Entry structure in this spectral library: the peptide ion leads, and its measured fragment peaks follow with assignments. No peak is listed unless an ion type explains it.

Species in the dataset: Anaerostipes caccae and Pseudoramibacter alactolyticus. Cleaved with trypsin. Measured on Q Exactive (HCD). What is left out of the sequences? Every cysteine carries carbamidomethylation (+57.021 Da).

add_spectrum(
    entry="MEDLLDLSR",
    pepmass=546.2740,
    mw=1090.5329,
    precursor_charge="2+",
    x=[84.0449,86.0968,102.0552,104.0531,112.0874,157.1086,158.0922,175.1188,201.1236,229.1180,233.0951,245.0771,245.1263,261.0895,262.1508,375.2353,376.1165,457.2289,490.2611,603.3452,716.4297,831.4559,942.4833,960.4971],
    ab=[9,100,7,83,5,3,4,14,6,9,46,5,5,20,4,28,29,5,29,28,26,64,7,29],
    ion=["E-H2O immonium","L/I immonium","E immonium","M immonium","R-NH3 immonium","y1-H2O","y1-NH3","y1","internal LS","internal DL","a2","internal ED","y2-NH3","b2","y2","y3","b3","internal DLLD","y4","y5","y6","y7","y8-H2O","y8"]
)
Confidence: 99%

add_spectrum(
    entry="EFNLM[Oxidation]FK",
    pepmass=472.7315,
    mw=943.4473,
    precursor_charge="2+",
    x=[84.0450,84.0814,86.0970,87.0558,102.0555,120.0811,129.1024,130.0863,147.1131,249.1225,259.1078,294.1812,373.1497,377.2193,441.2164,490.3015,554.2988,604.3427,651.3192,668.3415],
    ab=[21,52,100,15,16,53,38,11,28,28,6,20,21,9,23,9,9,12,10,10],
    ion=["E-H2O immonium","K-NH3 immonium","L/I immonium","N immonium","a1","F immonium","y1-H2O","y1-NH3","y1","a2","b2-H2O","y2","b3-H2O","y3-CH4SO","y3","y4-CH4SO","y4","y5-CH4SO","y5-NH3","y5"]
)
Confidence: 99%

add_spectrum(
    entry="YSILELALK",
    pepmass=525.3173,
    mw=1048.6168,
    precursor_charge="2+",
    x=[84.0450,84.0813,86.0968,129.1022,130.0865,136.0757,147.1129,173.1289,201.1232,223.1079,233.0921,243.1335,251.1027,260.1967,314.1712,331.2332,346.1753,356.2177,427.2556,443.2489,444.3146,573.3599,686.4413,799.5197,886.5610],
    ab=[2,8,73,9,5,100,9,5,5,31,4,5,18,9,3,10,8,9,10,6,8,15,29,18,20],
    ion=["E-H2O immonium","K-NH3 immonium","L/I immonium","y1-H2O","y1-NH3","Y immonium","y1","internal SI-CO","internal SI","a2","b2-H2O","internal LE","b2","y2","internal ELA","y3","b3-H2O","internal ILE","internal LELA","internal SILE","y4","y5","y6","y7","y8"]
)
Confidence: 99%

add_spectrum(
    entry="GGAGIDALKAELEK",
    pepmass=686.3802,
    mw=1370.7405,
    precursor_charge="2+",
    x=[101.0710,102.0552,129.0659,129.1023,130.0861,143.1176,147.1124,171.1122,186.0871,200.1392,215.1133,215.1392,242.1495,243.1090,243.1326,258.1449,276.1565,286.1399,328.1978,356.1890,357.1767,453.2061,518.2800,542.2513,571.3024,589.3203,593.8317,629.3517,655.3360,717.4171,830.4917,837.4570,901.5217,983.5031,1016.5616,1186.6461],
    ab=[13,25,12,79,36,32,54,24,20,24,15,28,10,85,14,28,18,15,54,16,13,15,11,13,10,33,21,12,12,41,22,15,32,15,100,17],
    ion=["internal GA-CO","E immonium","internal GA","y1-H2O","y1-NH3","internal GI-CO","y1","internal GI","b3","internal KA","a4","internal EL-CO","internal AGI","b4","internal EL","y2-H2O","y2","internal GID","a5","b5","internal AGID","b6-H2O","y4","b7","y5-H2O","y5","y11^2+","y12^2+","b8","y6","y7","b10-NH3","y8","b11","y9","y11"]
)
Confidence: 99%

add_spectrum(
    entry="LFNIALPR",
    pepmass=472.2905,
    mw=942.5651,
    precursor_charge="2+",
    x=[70.0656,86.0968,87.0556,112.0868,120.0807,158.0926,175.1188,185.1279,233.1642,255.1442,261.1591,262.1181,272.1724,375.2004,385.2516,456.2914,569.3779,683.4189,830.4881],
    ab=[27,100,12,6,72,6,15,5,45,13,15,9,8,11,5,36,16,51,5],
    ion=["P immonium","L/I immonium","N immonium","R-NH3 immonium","F immonium","y1-NH3","y1","internal IA","a2","y2-NH3","b2","internal FN","y2","b3","y3","y4","y5","y6","y7"]
)
Confidence: 99%